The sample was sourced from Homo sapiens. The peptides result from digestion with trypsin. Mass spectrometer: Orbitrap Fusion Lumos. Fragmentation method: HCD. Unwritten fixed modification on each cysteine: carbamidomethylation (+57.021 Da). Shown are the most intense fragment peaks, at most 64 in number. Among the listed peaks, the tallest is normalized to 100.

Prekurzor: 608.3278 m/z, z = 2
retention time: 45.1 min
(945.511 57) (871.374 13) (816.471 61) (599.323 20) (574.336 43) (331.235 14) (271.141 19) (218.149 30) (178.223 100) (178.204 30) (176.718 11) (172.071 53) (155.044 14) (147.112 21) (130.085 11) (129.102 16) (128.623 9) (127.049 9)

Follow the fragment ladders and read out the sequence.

Precursor record: m/z 608.3278 | charge 2+ | neutral mass 1214.641 Da.

y series (read from the C-terminus; start 19.018, water plus a proton):
y1 147.112: +128.094 = K
y2 218.149: +71.037 = A
y3 331.235: +113.086 = L/I
y5 574.336: +243.101 = a gap that could be D + Q, or E + N, or G + W
y(n) 816.471: +242.135 = a gap that could be E + L/I, or K + N
y(n) 945.511: +129.040 = E
Spacing between the final y ion and MH+: 270.14 = a gap that could be N + R

b ions, from the N-terminus, starting at a proton (1.007):
b2 172.071: +171.064 = a gap that could be G + N
b3 271.141: +99.070 = V

The steps fix <171.064>VE<242.135><243.101>LAK, where a mass stands for residues that they leave open. I and L are not distinguished.

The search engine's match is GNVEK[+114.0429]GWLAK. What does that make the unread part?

171.064 = GN (calculated 171.064)
242.135 = K[+114.0429] (calculated 242.138)
243.101 = GW (calculated 243.101)
Peptide mass: 1214.641 Da (calculated).

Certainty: confident
Labelled peaks:
129.102: y1-H2O
130.085: y1-NH3
147.112: y1
155.044: b2-NH3
172.071: b2
218.149: y2
271.141: b3
331.235: y3
574.336: y5
599.323: prec-H2O++
816.471: y6
945.511: y7